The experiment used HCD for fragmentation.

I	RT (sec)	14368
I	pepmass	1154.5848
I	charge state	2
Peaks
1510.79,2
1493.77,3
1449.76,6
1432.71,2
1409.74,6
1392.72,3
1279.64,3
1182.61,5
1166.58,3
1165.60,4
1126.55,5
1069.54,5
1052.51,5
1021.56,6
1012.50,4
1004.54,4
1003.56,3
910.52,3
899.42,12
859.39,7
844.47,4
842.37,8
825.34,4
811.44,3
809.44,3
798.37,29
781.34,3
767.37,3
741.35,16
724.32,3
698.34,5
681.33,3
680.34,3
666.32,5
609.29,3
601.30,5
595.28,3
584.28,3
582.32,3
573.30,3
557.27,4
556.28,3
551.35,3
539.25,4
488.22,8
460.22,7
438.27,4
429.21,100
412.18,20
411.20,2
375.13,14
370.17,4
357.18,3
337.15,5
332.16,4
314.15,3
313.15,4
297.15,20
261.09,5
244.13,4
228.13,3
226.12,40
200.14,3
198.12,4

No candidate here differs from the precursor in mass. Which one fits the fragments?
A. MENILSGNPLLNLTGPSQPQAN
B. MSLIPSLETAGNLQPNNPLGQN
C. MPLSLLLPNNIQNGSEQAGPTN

A fits best. The matched b and y ions number 18 for A, 0 for B and 0 for C.

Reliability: very high
Peak identities:
429.21,y4
226.12,int QP
798.37,y8
297.15,int PQA
412.18,y4-NH3
741.35,y7
375.13,b3
899.42,y9
488.22,b4
842.37,b8-NH3
859.39,b8
460.22,a4
1409.74,b13
1449.76,y14
1182.61,b11
601.30,b5
1126.55,y11
1052.51,b10-NH3
1069.54,b10
261.09,b2
557.27,y5
313.15,int PSQ
198.12,int QP-CO
370.17,int GPSQ
1012.50,y10
438.27,int NPLL
1165.60,b11-NH3
332.16,y3
1493.77,b14-NH3
781.34,y8-NH3
314.15,y3-H2O
551.35,int PLLNL
1392.72,b13-NH3
228.13,int NI
609.29,int PSQPQA
573.30,a5
724.32,y7-NH3
200.14,int NI-CO
357.18,int ENI
1510.79,b14
411.20,y4-H2O